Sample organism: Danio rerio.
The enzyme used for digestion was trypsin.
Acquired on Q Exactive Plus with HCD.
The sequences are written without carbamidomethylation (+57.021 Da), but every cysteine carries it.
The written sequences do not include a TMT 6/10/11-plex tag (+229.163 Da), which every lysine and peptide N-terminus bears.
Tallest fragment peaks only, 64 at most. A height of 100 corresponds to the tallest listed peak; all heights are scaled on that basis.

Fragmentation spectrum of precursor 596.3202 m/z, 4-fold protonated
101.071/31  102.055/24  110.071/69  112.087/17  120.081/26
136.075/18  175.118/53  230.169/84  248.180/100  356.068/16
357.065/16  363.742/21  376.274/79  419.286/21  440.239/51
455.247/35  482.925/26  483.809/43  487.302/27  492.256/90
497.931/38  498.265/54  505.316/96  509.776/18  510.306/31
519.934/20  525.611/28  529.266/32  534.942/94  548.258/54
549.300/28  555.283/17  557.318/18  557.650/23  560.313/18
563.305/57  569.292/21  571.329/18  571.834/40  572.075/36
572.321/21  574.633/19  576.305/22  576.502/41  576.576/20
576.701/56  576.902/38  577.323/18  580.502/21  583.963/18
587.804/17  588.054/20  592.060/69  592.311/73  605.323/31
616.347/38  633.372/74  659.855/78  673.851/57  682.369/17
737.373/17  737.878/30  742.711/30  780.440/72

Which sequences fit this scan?
KLHEY[+79.9663]HQQFQEK - secure, 99%

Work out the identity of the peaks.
[(101.071, "immonium Q"), (102.055, "immonium E"), (110.071, "immonium H"), (120.081, "immonium F"), (136.075, "immonium Y"), (230.169, "cleaved tag"), (376.274, "y1"), (419.286, "b3^2"), (483.809, "b4^2"), (487.302, "y2-H2O"), (492.256, "b7^3"), (505.316, "y2"), (509.776, "y6-H2O^2"), (534.942, "b8^3"), (583.963, "b9^3"), (592.060, "precursor-NH3^4"), (592.311, "precursor-NH3^4+i"), (605.323, "b5^2"), (616.347, "y3-NH3"), (633.372, "y3"), (673.851, "b6^2"), (737.878, "b7^2"), (780.440, "y4")]

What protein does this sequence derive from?
Phosphatidylinositol 3-kinase regulatory subunit alpha (pik3r1, B0S6V7), residues 449 to 460.

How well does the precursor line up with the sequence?
The calculated m/z equals 596.3198; accordingly, the error equals +0.6 ppm.

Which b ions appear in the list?
b3, b4, b5, b6, b7, b8 and b9.

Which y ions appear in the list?
y1, y2, y3 and y4.